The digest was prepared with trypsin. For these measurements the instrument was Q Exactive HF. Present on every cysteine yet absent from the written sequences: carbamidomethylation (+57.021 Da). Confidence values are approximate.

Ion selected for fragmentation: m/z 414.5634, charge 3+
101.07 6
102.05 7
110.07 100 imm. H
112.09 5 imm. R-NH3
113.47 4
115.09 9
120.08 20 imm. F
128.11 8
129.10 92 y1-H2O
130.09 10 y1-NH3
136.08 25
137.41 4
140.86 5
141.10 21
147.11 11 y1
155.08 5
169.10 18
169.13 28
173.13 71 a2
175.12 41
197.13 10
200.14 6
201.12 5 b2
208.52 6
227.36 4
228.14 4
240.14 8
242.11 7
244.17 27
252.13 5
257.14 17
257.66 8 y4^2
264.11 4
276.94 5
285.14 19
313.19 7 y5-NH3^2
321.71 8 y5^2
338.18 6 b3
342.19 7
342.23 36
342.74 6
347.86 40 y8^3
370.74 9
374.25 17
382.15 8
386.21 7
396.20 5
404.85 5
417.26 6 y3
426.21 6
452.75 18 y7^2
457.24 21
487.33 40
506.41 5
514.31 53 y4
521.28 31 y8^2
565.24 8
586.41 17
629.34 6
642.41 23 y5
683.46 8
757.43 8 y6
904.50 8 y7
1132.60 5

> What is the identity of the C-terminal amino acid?
Lysine, i.e. K.

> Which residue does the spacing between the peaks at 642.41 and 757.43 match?
Difference 115.02, in line with aspartate (D) (residue mass 115.03).

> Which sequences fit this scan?
TVHFDKPNRK
How sure: 0.99